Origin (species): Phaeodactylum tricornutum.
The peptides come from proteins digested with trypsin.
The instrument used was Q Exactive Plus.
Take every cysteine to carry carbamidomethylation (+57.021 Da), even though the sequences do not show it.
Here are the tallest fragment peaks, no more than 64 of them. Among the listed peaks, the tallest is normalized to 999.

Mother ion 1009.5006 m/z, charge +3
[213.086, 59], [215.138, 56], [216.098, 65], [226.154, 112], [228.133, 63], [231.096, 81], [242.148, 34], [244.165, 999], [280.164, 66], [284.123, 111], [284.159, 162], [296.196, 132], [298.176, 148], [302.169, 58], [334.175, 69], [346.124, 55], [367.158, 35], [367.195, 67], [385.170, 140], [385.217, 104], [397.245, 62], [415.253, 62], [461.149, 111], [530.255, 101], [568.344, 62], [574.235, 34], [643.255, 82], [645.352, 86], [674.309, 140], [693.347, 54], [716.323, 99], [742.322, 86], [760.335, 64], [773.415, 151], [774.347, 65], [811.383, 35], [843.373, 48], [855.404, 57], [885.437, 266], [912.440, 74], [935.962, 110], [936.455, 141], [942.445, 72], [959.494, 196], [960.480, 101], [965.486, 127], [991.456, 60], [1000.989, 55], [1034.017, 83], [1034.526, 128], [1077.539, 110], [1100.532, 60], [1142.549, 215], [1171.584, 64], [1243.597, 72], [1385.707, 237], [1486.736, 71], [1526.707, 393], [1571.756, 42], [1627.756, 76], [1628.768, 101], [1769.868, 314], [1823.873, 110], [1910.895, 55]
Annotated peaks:
244.165: y2 +PK
645.352: y6
773.415: y8 +GA
959.494: y9 +W
1385.707: y13
693.347: y13^2+
1486.736: y14 +T
1769.868: y17 +PGE
885.437: y17^2+
935.962: y18^2+ +T
1034.017: y20^2+ +PV
1077.539: y21^2+ +S
415.253: b4
774.347: b7 +EDD
226.154: y2-H2O
296.196: b3-H2O
397.245: b4-H2O
855.404: b8-H2O
942.445: b9-H2O
213.086: internal DP
215.138: internal LT
231.096: internal TE
280.164: internal PVT-H2O
284.123: internal PGE
284.159: internal VSP
298.176: internal PVT
302.169: internal SLT
346.124: internal TED
385.170: internal TPGE
461.149: internal TEDD
936.455: y18^2+ iso1
1034.526: y20^2+ iso1
Candidates:
1. LSLTEDDVSPVTPGETPESLWGAGKTDPK, 0.90
Elemental formula: C132H208N32O49
Calculated monoisotopic mass: 3025.4768 Da
Error: +1.0 ppm
Bonds covered: 12 of 28
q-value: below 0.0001
Protein's organism: Phaeodactylum tricornutum
Observed mass: 3025.480 Da
Stretches of unproven order: L1-T4, E5-D7, P10-V11, P13-E15, P17-L20, G22-A23, G24-D27, P28-K29